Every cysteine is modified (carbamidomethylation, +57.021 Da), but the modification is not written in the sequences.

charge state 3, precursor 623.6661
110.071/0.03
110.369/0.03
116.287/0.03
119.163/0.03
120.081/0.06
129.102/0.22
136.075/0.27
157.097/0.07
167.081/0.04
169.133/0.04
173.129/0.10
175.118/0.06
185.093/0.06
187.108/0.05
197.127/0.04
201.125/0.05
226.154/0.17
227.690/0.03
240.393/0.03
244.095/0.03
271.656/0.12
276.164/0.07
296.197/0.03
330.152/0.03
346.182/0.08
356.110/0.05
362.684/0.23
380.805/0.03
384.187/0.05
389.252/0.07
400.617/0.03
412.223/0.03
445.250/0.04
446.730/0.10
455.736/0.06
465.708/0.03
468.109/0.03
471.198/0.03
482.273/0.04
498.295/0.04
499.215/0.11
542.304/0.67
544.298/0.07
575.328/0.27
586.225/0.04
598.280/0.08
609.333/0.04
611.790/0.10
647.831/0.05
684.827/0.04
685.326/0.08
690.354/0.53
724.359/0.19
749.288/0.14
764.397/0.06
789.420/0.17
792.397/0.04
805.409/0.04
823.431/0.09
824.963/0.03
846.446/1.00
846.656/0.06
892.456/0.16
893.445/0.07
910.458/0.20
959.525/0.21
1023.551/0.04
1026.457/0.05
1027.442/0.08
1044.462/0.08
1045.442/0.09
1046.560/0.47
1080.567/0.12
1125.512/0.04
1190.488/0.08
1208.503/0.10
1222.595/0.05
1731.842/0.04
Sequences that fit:
1. PKPSAQDVSLGVDWLTR: 99%
Modified residues: none
Molecular formula: C83H133N23O26
Precursor error: -1.5 ppm
Matched intensity: 63%
Backbone bonds with an ion: 12 of 16
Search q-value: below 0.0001
Source protein: Matrix metalloproteinase-25 (MMP25, Q9NPA2)
Species: Homo sapiens
Measured neutral mass: 1867.976 Da
Peptide ends: one end was not made by the enzyme
Order not fixed by the main ion series: P1-K2, P3-Q6
Peak annotations:
129.102 → internal-GV-CO
157.097 → internal-GV
167.081 → internal-PS-H2O
173.129 → internal-SL-CO
175.118 → y1
185.093 → internal-PS
187.108 → internal-VS
201.125 → internal-SL
226.154 → b2
276.164 → y2
362.684 → b7^2
384.187 → internal-PSAQ
389.252 → y3
412.223 → b8^2
446.730 → b9-H2O^2
455.736 → b9^2
499.215 → internal-PSAQD
575.328 → y4
598.280 → internal-PSAQDV
609.333 → b6
647.831 → b13^2
690.354 → y5
724.359 → b7
789.420 → y6
805.409 → b8-H2O
823.431 → b8
846.446 → y7
892.456 → b9-H2O
893.445 → b9-NH3
910.458 → b9
959.525 → y8
1023.551 → b10
1046.560 → y9
1080.567 → b11

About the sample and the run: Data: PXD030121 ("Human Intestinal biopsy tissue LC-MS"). The sample material stems from Homo sapiens. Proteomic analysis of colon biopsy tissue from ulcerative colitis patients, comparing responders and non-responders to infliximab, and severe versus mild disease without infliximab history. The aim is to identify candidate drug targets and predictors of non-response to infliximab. Proteolytic enzyme: trypsin. The fragmentation method was HCD, and the measurements were made on Orbitrap Exploris 480.